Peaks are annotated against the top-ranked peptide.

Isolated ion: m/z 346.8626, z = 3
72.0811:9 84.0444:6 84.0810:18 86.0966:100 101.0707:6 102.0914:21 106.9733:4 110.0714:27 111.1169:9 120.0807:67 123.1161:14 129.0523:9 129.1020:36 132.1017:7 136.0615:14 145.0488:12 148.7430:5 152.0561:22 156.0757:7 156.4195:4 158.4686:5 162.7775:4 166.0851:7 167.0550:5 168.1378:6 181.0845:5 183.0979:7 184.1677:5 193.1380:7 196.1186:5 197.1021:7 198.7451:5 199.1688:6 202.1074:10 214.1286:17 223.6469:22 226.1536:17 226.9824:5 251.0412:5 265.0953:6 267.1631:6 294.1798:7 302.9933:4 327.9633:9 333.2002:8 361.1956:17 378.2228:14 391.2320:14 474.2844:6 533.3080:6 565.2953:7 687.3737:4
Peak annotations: 166.0851 is y1 +F, 294.1798 is y2 +K, 391.2320 is y3 +P, 196.1186 is y3²⁺, 565.2953 is y5 +SS, 214.1286 is b2 +GR, 361.1956 is b3 +F, 474.2844 is b4 +I, 197.1021 is b2-NH3, 333.2002 is a3, 226.1536 is internal-PK, 84.0810 is K-NH3 immonium, 86.0966 is L/I immonium, 120.0807 is F immonium
Peptide matches: {"GRFISSPKF": "99%"}
PTMs: none | Elemental formula: C49H75N13O12 | Precursor error: +0.1 ppm | Explained intensity: 45% | Cleavages seen: 6 of 8 | Organism: Homo sapiens

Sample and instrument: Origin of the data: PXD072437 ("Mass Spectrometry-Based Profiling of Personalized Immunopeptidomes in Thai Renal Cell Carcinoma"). The sample was prepared from Homo sapiens. Conditions of this sample: material: kidney tumour tissue; clinical group: renal cell carcinoma; extract: HLA class I immunopeptides (W6/32 immunoprecipitation); fraction: 3. No enzymatic digestion preceded the measurement of these peptides. The mass spectrometer used for acquisition was Q Exactive HF.